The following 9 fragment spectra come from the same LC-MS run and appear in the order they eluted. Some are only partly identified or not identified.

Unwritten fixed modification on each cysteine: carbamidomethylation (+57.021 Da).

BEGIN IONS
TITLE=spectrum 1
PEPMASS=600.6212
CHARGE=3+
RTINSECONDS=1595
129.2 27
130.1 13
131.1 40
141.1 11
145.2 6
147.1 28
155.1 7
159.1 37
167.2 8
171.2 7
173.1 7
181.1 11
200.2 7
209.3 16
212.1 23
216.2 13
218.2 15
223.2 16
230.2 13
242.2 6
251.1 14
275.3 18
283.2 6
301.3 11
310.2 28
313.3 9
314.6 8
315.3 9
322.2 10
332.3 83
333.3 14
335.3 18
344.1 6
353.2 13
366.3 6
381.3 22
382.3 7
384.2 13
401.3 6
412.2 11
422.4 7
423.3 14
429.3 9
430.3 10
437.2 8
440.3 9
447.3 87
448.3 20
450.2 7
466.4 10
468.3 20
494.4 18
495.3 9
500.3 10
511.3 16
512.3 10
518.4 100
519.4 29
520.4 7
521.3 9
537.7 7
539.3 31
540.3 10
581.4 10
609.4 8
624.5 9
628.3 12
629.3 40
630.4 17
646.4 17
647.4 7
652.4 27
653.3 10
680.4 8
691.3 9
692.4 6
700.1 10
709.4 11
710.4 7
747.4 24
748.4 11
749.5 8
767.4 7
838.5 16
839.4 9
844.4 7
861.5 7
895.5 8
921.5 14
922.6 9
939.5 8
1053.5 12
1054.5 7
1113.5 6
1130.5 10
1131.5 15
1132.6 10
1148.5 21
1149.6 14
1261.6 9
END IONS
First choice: ASATAHIGETNTQAN[+0.9840]GGAK (95%)
Assigned peaks: [(129.2, "y(1)-H2O+"), (131.1, "a(2)+"), (141.1, "b(2)-H2O+"), (147.1, "y(1)+"), (159.1, "b(2)+"), (200.2, "y(2)-H2O+"), (212.1, "b(3)-H2O+"), (218.2, "y(2)+"), (230.2, "b(3)+"), (275.3, "y(3)+"), (332.3, "y(4)+"), (422.4, "y(9)-H2O++"), (429.3, "y(5)-H2O+"), (447.3, "y(5)+"), (448.3, "y(5)+ iso1"), (500.3, "y(6)-H2O+"), (511.3, "a(6)+"), (518.4, "y(6)+"), (519.4, "y(6)+ iso1"), (521.3, "b(6)-H2O+"), (539.3, "b(6)+"), (540.3, "b(6)+ iso1"), (628.3, "y(7)-H2O+"), (629.3, "y(7)-NH3+"), (630.4, "y(7)-NH3+ iso1"), (646.4, "y(7)+"), (647.4, "y(7)+ iso1"), (652.4, "b(7)+"), (653.3, "b(7)+ iso1"), (700.1, "y(14)++"), (709.4, "b(8)+"), (747.4, "y(8)+"), (748.4, "y(8)+ iso1"), (838.5, "b(9)+"), (839.4, "b(9)+ iso1"), (844.4, "y(9)-NH3+"), (861.5, "y(9)+"), (921.5, "b(10)-H2O+"), (922.6, "b(10)-H2O+ iso1"), (939.5, "b(10)+"), (1053.5, "b(11)+"), (1054.5, "b(11)+ iso1"), (1131.5, "y(12)-NH3+"), (1132.6, "y(12)-NH3+ iso1"), (1148.5, "y(12)+"), (1149.6, "y(12)+ iso1"), (1261.6, "y(13)+")]

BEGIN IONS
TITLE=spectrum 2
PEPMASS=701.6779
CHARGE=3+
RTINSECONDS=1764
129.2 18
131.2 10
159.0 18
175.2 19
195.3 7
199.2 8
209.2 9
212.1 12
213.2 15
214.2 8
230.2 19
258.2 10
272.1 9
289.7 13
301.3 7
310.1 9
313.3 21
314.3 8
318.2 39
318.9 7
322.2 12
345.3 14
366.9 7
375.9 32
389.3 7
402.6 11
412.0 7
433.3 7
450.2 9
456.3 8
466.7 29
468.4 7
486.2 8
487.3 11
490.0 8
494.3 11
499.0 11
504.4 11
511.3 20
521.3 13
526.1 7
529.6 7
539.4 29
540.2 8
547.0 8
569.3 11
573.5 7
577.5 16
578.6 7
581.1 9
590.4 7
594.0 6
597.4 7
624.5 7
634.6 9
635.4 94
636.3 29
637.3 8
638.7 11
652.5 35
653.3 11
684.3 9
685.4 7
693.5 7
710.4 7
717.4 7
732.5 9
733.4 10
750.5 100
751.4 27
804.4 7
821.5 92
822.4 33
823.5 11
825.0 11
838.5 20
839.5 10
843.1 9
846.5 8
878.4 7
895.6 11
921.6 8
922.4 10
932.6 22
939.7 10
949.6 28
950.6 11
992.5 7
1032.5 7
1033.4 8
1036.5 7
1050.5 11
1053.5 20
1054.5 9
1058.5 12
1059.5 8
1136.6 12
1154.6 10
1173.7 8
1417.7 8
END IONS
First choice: ASATAHIGETNTQAN[+0.9840]GGAKFR (98%)
Assigned peaks: [(131.2, "a(2)+"), (159.0, "b(2)+"), (175.2, "y(1)+"), (212.1, "b(3)-H2O+"), (230.2, "b(3)+"), (289.7, "y(5)++"), (313.3, "b(4)-H2O+"), (318.2, "y(6)++"), (322.2, "y(2)+"), (375.9, "y(7)++"), (433.3, "y(3)-NH3+"), (450.2, "y(3)+"), (504.4, "y(4)-NH3+"), (511.3, "a(6)+"), (521.3, "y(4)+"), (539.4, "b(6)+"), (540.2, "b(6)+ iso1"), (635.4, "y(6)+"), (636.3, "y(6)+ iso1"), (652.5, "b(7)+"), (653.3, "b(7)+ iso1"), (717.4, "y(14)-H2O++"), (733.4, "y(7)-NH3+"), (750.5, "y(7)+"), (751.4, "y(7)+ iso1"), (804.4, "y(8)-NH3+"), (821.5, "y(8)+"), (822.4, "y(8)+ iso1"), (838.5, "b(9)+"), (839.5, "b(9)+ iso1"), (949.6, "y(9)+"), (950.6, "y(9)+ iso1"), (1036.5, "b(11)-NH3+"), (1050.5, "y(10)+"), (1053.5, "b(11)+"), (1054.5, "b(11)+ iso1"), (1154.6, "b(12)+")]

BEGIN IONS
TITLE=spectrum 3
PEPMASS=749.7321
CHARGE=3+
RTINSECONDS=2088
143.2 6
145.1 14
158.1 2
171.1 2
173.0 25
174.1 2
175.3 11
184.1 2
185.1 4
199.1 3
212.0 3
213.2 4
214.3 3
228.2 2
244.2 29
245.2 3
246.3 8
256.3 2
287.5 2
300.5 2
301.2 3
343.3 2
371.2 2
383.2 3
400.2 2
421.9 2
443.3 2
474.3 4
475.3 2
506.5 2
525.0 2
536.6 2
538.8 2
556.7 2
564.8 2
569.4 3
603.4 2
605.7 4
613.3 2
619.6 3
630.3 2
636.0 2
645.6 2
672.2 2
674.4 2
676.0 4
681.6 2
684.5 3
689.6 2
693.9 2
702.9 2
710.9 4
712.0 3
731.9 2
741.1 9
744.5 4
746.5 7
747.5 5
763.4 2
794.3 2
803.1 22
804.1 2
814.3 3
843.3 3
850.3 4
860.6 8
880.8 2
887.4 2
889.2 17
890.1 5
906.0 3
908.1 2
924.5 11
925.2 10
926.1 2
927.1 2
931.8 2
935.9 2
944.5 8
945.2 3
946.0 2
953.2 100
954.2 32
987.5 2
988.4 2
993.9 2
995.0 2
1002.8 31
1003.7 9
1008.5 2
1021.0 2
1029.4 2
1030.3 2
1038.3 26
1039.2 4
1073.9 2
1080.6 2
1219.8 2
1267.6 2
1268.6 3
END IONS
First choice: not identified

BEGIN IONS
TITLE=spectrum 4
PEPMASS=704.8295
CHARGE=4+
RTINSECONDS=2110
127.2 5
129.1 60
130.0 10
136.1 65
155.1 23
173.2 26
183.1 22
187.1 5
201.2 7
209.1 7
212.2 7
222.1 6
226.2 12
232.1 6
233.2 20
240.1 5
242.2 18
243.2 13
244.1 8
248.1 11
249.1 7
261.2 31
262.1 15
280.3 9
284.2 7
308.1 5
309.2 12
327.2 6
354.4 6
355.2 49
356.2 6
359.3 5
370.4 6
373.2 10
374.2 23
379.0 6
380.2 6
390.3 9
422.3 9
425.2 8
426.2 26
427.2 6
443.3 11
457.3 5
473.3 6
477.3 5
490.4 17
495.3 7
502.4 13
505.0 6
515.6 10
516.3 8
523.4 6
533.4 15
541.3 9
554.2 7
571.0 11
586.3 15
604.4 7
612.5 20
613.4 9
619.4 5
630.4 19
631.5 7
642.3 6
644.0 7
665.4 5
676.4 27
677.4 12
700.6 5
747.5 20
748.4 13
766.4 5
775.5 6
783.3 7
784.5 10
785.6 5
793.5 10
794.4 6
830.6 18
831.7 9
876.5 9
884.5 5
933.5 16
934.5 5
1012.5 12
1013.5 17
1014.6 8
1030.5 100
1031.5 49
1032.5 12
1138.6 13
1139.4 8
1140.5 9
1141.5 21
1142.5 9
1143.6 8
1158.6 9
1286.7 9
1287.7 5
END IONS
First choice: EAGDACFNKYPYLKQPGEAGENQTK isolated at M+1 (99%)
Assigned peaks: [(129.1, "y(1)-H2O+"), (136.1, "Y immonium"), (173.2, "a(2)+"), (183.1, "b(2)-H2O+"), (201.2, "b(2)+"), (240.1, "b(3)-H2O+"), (248.1, "y(2)+"), (355.2, "b(4)-H2O+"), (356.2, "b(4)-H2O+ iso1"), (359.3, "y(3)-NH3+"), (373.2, "b(4)+"), (374.2, "y(7)++"), (426.2, "b(5)-H2O+"), (427.2, "b(5)-H2O+ iso1"), (473.3, "y(4)-NH3+"), (490.4, "y(4)+"), (586.3, "b(6)-H2O+"), (604.4, "b(6)+"), (619.4, "y(5)+"), (644.0, "y(12)++"), (676.4, "y(6)+"), (677.4, "y(6)+ iso1"), (747.5, "y(7)+"), (830.6, "y(15)++"), (876.5, "y(8)+"), (933.5, "y(9)+"), (934.5, "y(9)+ iso1"), (1012.5, "y(10)-H2O+"), (1013.5, "y(10)-NH3+"), (1014.6, "y(10)-NH3+ iso1"), (1030.5, "y(10)+"), (1031.5, "y(10)+ iso1"), (1138.6, "b(10)-H2O+"), (1158.6, "y(11)+"), (1286.7, "y(12)+"), (1287.7, "y(12)+ iso1")]

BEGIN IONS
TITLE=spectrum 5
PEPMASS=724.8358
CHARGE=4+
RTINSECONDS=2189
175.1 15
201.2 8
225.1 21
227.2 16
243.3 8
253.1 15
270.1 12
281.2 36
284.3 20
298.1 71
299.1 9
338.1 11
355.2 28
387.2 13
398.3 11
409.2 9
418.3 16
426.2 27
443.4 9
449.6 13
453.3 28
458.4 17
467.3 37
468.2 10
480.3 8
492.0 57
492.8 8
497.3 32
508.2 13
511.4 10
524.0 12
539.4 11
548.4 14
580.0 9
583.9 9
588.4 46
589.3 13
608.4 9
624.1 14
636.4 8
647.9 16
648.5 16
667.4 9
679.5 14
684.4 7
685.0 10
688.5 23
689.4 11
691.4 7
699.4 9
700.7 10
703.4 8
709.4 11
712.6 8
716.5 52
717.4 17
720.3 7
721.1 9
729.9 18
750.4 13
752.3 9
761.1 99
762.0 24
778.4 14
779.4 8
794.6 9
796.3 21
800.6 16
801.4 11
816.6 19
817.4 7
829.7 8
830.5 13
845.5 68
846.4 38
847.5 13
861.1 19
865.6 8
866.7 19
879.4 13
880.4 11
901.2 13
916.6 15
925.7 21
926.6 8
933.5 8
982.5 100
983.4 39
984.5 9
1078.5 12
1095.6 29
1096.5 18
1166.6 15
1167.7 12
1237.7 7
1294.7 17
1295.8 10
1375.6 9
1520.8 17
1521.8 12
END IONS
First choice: CHGAAPDSHLEAEPEGAALHEQGLGWR isolated at M+1 (99%)
Assigned peaks: [(175.1, "y(1)+"), (270.1, "a(2)+"), (298.1, "b(2)+"), (355.2, "b(3)+"), (418.3, "y(3)+"), (426.2, "b(4)+"), (467.3, "b(9)++"), (492.0, "y(8)++ or b(14)+++"), (497.3, "b(5)+"), (524.0, "b(10)++"), (548.4, "y(9)++"), (583.9, "y(10)++"), (588.4, "y(5)+"), (589.3, "y(5)+ iso1"), (624.1, "b(12)++"), (647.9, "y(12)++"), (679.5, "b(13)-H2O++"), (684.4, "b(20)+++"), (688.5, "b(13)++"), (691.4, "b(7)-H2O+"), (699.4, "y(6)-NH3+"), (709.4, "b(7)+"), (712.6, "y(13)++"), (716.5, "y(6)+"), (717.4, "y(6)+ iso1"), (720.3, "p-H2O++++"), (761.1, "y(14)++"), (796.3, "b(8)+"), (829.7, "b(16)++"), (845.5, "y(7)+"), (846.4, "y(7)+ iso1"), (861.1, "y(16)++"), (865.6, "b(17)++"), (901.2, "b(18)++"), (925.7, "y(17)++"), (933.5, "b(9)+"), (982.5, "y(8)+"), (983.4, "y(8)+ iso1"), (1095.6, "y(9)+"), (1096.5, "y(9)+ iso1"), (1166.6, "y(10)+"), (1167.7, "y(10)+ iso1"), (1237.7, "y(11)+"), (1294.7, "y(12)+"), (1295.8, "y(12)+ iso1"), (1375.6, "b(13)+"), (1520.8, "y(14)+"), (1521.8, "y(14)+ iso1")]

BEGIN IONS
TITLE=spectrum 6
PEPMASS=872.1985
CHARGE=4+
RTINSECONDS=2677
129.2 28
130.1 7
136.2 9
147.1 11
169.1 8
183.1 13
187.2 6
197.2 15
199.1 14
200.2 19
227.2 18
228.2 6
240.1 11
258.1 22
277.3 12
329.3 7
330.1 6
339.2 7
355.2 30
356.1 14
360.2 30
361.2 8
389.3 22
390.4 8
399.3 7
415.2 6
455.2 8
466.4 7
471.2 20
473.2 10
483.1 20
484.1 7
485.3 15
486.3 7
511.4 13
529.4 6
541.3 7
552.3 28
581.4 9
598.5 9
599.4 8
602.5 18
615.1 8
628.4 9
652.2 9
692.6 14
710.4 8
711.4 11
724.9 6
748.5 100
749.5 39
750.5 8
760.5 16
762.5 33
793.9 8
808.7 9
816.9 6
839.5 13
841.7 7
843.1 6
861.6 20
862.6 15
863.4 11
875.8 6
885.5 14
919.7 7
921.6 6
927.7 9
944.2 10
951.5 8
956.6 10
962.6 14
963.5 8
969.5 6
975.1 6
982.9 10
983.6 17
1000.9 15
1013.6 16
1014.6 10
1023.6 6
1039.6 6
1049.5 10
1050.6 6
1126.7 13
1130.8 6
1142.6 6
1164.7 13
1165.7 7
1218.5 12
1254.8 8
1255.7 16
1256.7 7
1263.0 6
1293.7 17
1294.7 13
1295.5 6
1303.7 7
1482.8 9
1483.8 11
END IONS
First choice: AQESILKDAGIEQVKPEQPEEDSTLPVYLEK isolated at M+2 (98%)
Assigned peaks: [(129.2, "y(1)-H2O+"), (136.2, "Y immonium"), (147.1, "y(1)+"), (183.1, "b(2)-NH3+"), (200.2, "b(2)+"), (329.3, "b(3)+"), (389.3, "y(3)+"), (390.4, "y(3)+ iso1"), (399.3, "b(4)-NH3+"), (529.4, "b(5)+"), (552.3, "y(4)+"), (628.4, "b(12)++"), (692.6, "b(13)++"), (748.5, "y(6)+"), (749.5, "y(6)+ iso1"), (760.5, "y(13)++"), (861.6, "y(7)+"), (885.5, "b(8)+"), (956.6, "b(9)+"), (962.6, "y(8)+"), (963.5, "y(8)+ iso1"), (1013.6, "b(10)+"), (1014.6, "b(10)+ iso1"), (1049.5, "y(9)+"), (1050.6, "y(9)+ iso1"), (1126.7, "b(11)+"), (1164.7, "y(10)+"), (1165.7, "y(10)+ iso1"), (1218.5, "b(22)++"), (1255.7, "b(12)+"), (1256.7, "b(12)+ iso1"), (1293.7, "y(11)+"), (1294.7, "y(11)+ iso1"), (1482.8, "b(14)+"), (1483.8, "b(14)+ iso1")]

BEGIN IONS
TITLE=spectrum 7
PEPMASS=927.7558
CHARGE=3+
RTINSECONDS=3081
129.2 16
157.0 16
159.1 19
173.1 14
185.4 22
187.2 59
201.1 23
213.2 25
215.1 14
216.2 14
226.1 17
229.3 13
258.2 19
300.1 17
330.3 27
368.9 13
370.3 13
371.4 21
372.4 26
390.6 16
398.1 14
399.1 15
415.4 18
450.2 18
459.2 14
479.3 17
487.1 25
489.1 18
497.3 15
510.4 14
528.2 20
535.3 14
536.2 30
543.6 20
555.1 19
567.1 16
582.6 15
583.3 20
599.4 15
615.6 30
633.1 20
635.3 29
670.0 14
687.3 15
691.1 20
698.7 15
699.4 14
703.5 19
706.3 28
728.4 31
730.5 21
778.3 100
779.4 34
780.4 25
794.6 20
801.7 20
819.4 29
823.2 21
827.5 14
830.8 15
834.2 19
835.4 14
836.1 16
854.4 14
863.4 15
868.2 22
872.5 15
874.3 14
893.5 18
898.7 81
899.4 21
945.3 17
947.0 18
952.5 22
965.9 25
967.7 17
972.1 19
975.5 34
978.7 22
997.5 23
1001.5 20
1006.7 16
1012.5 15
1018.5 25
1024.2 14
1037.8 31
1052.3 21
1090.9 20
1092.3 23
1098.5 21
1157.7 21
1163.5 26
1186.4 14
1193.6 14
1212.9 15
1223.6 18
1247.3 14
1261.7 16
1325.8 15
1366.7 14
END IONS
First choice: EVIADAIETACNGQSMDGVIAVGGCDK isolated at M+1 (45%); alternatively EVIADAIETACNGQSMDGVLAVGGCDK isolated at M+1 (45%)
Leucine and isoleucine cannot be told apart here.
Assigned peaks (first sequence): [(201.1, "a(2)+"), (528.2, "b(5)+"), (536.2, "y(5)+"), (635.3, "y(6)+"), (706.3, "y(7)+"), (819.4, "y(8)+"), (975.5, "y(10)+"), (1037.8, "b(20)++")]

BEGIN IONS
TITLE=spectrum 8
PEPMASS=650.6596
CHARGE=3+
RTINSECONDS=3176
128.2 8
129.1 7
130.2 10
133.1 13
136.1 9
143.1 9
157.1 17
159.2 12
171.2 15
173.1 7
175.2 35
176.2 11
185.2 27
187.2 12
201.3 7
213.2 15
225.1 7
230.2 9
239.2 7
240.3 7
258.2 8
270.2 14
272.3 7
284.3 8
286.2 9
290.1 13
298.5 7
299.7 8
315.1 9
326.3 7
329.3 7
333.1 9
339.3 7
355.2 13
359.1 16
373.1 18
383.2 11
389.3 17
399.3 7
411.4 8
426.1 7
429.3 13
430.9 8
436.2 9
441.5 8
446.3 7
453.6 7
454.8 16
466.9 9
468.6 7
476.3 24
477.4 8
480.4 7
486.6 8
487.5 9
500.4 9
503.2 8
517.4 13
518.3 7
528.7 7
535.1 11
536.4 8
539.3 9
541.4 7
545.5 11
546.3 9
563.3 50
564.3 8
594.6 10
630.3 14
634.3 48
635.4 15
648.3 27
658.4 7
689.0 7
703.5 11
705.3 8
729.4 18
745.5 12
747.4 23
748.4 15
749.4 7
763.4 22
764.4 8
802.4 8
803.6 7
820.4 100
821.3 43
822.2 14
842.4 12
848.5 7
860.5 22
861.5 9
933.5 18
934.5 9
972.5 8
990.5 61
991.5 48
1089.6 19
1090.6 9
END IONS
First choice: SDCTALVLVGLGEASSVDR isolated at M+1 (99%)
Assigned peaks: [(175.2, "y(1)+"), (272.3, "y(2)-H2O+"), (290.1, "y(2)+"), (389.3, "y(3)+"), (436.2, "a(4)+"), (476.3, "y(4)+"), (477.4, "y(4)+ iso1"), (480.4, "b(9)++"), (545.5, "y(11)++"), (563.3, "y(5)+"), (564.3, "y(5)+ iso1"), (630.3, "b(6)-H2O+"), (634.3, "y(6)+"), (635.4, "y(6)+ iso1"), (648.3, "b(6)+"), (658.4, "b(13)++"), (729.4, "b(7)-H2O+"), (747.4, "b(7)+"), (763.4, "y(7)+"), (764.4, "y(7)+ iso1"), (802.4, "y(8)-H2O+"), (820.4, "y(8)+"), (821.3, "y(8)+ iso1"), (860.5, "b(8)+"), (861.5, "b(8)+ iso1"), (933.5, "y(9)+"), (934.5, "y(9)+ iso1"), (972.5, "y(10)-H2O+"), (990.5, "y(10)+"), (991.5, "y(10)+ iso1"), (1089.6, "y(11)+"), (1090.6, "y(11)+ iso1")]

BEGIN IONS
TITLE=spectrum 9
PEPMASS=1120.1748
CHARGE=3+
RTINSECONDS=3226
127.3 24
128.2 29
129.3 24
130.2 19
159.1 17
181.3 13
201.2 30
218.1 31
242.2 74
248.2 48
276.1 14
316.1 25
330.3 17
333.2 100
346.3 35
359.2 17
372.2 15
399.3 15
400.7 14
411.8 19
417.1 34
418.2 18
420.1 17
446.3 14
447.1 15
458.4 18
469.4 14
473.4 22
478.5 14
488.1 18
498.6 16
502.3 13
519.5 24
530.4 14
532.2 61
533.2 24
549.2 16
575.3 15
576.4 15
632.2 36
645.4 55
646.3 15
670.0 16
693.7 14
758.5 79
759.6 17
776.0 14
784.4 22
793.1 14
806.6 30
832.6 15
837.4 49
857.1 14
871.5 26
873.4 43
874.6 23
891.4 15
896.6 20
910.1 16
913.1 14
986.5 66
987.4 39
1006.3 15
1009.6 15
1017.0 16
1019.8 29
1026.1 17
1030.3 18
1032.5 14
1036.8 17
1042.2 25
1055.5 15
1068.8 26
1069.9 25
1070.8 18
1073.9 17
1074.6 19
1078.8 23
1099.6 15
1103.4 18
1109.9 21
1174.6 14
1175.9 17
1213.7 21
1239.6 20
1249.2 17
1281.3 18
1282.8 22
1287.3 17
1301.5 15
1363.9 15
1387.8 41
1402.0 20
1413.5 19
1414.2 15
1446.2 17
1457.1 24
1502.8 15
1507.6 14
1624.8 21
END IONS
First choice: GCDISAEEIFVSDGSKCDSSNILDILGEGNR isolated at M+1 (60%); alternatively GCDISAEEIFVSDGSKCDSSN[+0.9840]ILDILGEGNR (10%)
The 1 Da shift has two readings: isotope or deamidation.
Assigned peaks (first sequence): [(218.1, "b(2)+"), (333.2, "b(3)+"), (346.3, "y(3)+"), (446.3, "b(4)+"), (532.2, "y(5)+"), (645.4, "y(6)+"), (646.3, "y(6)+ iso1"), (758.5, "y(7)+"), (759.6, "y(7)+ iso1"), (784.4, "b(15)++"), (873.4, "y(8)+"), (986.5, "y(9)+"), (987.4, "y(9)+ iso1"), (1099.6, "y(10)+"), (1213.7, "y(11)+"), (1282.8, "y(12)-H2O+"), (1387.8, "y(13)+"), (1413.5, "y(26)++"), (1502.8, "y(14)+")]

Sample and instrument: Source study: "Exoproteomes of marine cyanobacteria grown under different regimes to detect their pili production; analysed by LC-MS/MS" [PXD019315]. The sample was sourced from Synechococcus sp. The study asks whether a type IV pilus helps marine picocyanobacteria stay suspended in the water column. Exoproteomes and cellular proteomes of wild-type Synechococcus sp. WH7803 were compared with a pili deletion mutant grown in ASW medium under optimal conditions. Sample details: strain: WH7803; genotype: wild type; medium: ASW medium. Proteins were subjected to digestion with trypsin. Fragmentation: HCD; instrument: Orbitrap Fusion. The fragment scans are low resolution (about ±0.5 m/z).